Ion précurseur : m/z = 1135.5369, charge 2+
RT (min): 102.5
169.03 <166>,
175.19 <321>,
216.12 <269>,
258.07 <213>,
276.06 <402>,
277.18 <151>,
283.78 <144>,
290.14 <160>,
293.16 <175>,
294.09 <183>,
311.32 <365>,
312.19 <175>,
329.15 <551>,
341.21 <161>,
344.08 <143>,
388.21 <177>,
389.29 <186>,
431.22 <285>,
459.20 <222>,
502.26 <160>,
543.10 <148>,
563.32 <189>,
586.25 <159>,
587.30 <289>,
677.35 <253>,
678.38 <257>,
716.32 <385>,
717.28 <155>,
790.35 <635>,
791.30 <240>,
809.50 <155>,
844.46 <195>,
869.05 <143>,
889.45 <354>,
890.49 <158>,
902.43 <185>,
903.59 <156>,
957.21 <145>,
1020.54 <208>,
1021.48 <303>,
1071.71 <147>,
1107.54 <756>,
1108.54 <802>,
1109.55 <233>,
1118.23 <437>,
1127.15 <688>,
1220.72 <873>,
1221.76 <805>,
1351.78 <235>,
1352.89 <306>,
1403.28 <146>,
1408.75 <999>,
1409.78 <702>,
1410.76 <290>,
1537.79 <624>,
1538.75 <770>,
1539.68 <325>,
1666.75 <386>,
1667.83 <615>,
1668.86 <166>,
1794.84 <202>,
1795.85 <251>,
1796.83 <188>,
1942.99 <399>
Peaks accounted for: y1 +R at 175.19 | y2 +D at 290.14 | y4 +C[Carbamidomethyl]I at 563.32 | y5 +N at 677.35 | y6 +L at 790.35 | y7 +V at 889.45 | y8 +M at 1020.54 | y9 +S at 1107.54 | y10 +L at 1220.72 | y11 +M at 1351.78 | y12 +G at 1408.75 | y13 +E at 1537.79 | y14 +E at 1666.75 | y15 +Q at 1794.84 | y18^2+ +SLF at 1071.71 | b2 +QS at 216.12 | b3 +L at 329.15 | b4-17 at 459.20 | b5-18 at 586.25 | b5-17 at 587.30 | b6-17 at 716.32 | b7-18 at 844.46 | b8-17 at 902.43 | b6-17 iso1 at 717.28 | y6 iso1 at 791.30 | y7 iso1 at 890.49 | y10 iso1 at 1221.76 | y12 iso1 at 1409.78 | y15 iso1 at 1795.85
First choice: QSLFQEEGMLSMVLNC[Carbamidomethyl]IDR
Estimated probability: 99%
Chemical formula: C95H156N26O32S3
Monoisotopic mass: 2269.0541 Da
Intensity explained: 53%
Protein: Ryanodine receptor 1 (RYR1, P21817)
Protein's organism: Homo sapiens

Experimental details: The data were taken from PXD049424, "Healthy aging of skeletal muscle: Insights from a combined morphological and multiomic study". This one is from Homo sapiens. Digestion was done with trypsin. Run on Orbitrap Fusion Lumos, fragmented with HCD. Low-resolution MS/MS; allow 0.5 m/z on fragment masses.